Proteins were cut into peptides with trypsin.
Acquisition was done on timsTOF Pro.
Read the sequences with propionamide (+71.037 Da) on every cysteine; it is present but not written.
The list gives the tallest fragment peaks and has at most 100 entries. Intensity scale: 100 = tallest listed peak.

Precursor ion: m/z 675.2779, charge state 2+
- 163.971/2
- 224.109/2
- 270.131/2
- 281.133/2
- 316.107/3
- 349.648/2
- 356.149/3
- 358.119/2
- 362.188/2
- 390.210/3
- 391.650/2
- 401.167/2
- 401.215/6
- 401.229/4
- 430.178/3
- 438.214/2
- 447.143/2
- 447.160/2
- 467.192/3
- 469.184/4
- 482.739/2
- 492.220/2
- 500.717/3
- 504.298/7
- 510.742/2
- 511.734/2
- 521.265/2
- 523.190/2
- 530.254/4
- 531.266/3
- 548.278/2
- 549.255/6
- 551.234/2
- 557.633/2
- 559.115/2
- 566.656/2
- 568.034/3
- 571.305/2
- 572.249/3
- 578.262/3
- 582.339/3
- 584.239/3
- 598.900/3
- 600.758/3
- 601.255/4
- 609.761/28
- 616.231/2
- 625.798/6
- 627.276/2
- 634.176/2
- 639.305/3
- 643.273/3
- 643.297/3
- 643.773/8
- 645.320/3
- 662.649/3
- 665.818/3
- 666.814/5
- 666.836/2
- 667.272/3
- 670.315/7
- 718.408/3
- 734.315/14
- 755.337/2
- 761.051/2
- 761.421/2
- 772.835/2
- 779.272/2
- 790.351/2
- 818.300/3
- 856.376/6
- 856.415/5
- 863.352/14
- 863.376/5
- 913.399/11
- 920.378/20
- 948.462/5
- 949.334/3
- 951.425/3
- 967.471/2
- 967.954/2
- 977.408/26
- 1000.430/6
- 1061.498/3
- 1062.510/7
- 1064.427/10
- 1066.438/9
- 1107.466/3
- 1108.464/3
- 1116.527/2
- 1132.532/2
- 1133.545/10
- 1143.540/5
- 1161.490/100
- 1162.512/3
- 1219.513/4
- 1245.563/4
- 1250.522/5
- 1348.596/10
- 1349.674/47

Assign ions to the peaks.
1161.490 y11, 609.761 y12(2+), 977.408 y9, 920.378 y8, 734.315 y6, 863.352 y7, 913.399 y9-CH4SO, 1064.427 y10, 670.315 y6-CH4SO, 1000.430 y10-CH4SO, 856.376 y8-CH4SO, 401.215 y3, 530.254 y4, 469.184 b6-H2O, 601.255 y12-NH3(2+), 572.249 y11-H2O(2+), 949.334 b10, 430.178 b5, 600.758 y12-H2O(2+), 643.273 parent-CH4SO(2+), 616.231 b7

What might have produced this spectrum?
MGPSGGEGM(+15.99)EPER
Estimated confidence: 99%
Alternative assignments: n/a

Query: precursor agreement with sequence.
Calculation gives m/z 675.2767, hence an error of +1.8 ppm.

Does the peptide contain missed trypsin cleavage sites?
No site was missed.